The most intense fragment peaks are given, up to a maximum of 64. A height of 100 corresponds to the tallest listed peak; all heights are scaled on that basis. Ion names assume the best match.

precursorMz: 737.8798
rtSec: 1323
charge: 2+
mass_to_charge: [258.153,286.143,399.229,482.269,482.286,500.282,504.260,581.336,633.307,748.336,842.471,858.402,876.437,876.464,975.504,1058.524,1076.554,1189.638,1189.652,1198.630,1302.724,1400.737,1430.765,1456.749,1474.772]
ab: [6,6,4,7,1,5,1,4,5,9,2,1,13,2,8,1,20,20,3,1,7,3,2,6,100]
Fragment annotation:
  504.260 y4
  633.307 y5
  748.336 y6
  876.437 y7
  975.504 y8
  1076.554 y9
  1189.638 y10
  1302.724 y11
  286.143 b2
  399.229 b3
  500.282 b4
  842.471 b7
  482.269 b4-H2O
  581.336 b5-H2O
  258.153 a2
  1474.772 p
Leading candidate: [Carbamidomethyl]-DIITVKDEQNSR
Estimated probability: 0.75
Other contenders: D[Carbamidomethyl]IITVKDEQNSR (0.10)
The doubt is over which residue is modified.
Observed mass: 1473.745 Da

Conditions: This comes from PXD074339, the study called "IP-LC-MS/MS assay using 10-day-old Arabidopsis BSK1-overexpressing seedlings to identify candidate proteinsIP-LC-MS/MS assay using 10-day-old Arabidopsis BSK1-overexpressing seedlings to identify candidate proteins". Biological source: Arabidopsis thaliana. Experimental condition: material: seedlings; time: 10 days; extract: anti-GFP immunoprecipitation. Digest: trypsin. Run on timsTOF Pro, fragmented with CID.